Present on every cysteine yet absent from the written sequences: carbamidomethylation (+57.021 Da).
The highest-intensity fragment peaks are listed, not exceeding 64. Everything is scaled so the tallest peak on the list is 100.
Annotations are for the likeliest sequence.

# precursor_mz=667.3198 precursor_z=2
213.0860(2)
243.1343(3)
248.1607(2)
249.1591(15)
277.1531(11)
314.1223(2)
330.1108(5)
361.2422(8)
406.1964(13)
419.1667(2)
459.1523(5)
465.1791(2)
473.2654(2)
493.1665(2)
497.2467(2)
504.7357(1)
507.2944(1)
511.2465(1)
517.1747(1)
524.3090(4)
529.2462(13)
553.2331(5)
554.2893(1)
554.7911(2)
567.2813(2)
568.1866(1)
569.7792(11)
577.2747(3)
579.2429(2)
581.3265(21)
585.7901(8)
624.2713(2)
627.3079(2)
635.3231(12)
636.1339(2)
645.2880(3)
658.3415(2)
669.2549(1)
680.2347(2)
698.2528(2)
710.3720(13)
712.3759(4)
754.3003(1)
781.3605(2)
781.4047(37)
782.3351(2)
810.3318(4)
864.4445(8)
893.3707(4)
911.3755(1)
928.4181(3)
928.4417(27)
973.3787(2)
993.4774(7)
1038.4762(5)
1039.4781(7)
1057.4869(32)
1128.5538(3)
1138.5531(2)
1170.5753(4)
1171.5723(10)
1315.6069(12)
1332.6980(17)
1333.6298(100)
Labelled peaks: int(LE) 243.13, y2 248.16, a2 249.16, b2 277.15, y3 361.24, b3 406.20, y9-CH4SO++ 497.25, y4 524.31, y9++ 529.25, b4 553.23, y10-NH3++ 577.27, y5 581.33, y10++ 585.79, b5 624.27, precursor-CH4SO++ 635.32, y6 710.37, y7 781.40, a7 782.34, b7 810.33, y8-CH4SO 864.44, y8 928.44, b8 973.38, y9-H2O 1039.48, y9 1057.49, y10 1170.58, precursor 1333.63
Suggested sequence: YLEM[Oxidation]AEGYITK
Confidence in the match: firm
PTMs: oxidation on M4
Formula: C60H92N12O20S
Precursor mass error: -1.6 ppm
Bonds covered: 9 of 10
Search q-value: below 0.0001
From protein: NIF system FeS cluster assembly NifU N-terminal domain-containing protein (Amuc_1902, B2UNK0)
Taxon: Akkermansia muciniphila

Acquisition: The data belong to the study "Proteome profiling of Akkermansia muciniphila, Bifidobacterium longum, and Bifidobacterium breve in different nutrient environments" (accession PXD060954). Derived from Akkermansia muciniphila ATCC BAA-835. Sample details: strain: ATCC BAA-835; treatment: monoculture; medium: BHI base medium; material: cell pellet; time: 24 h. The proteins had been digested by trypsin. Instrument for these spectra: timsTOF Pro.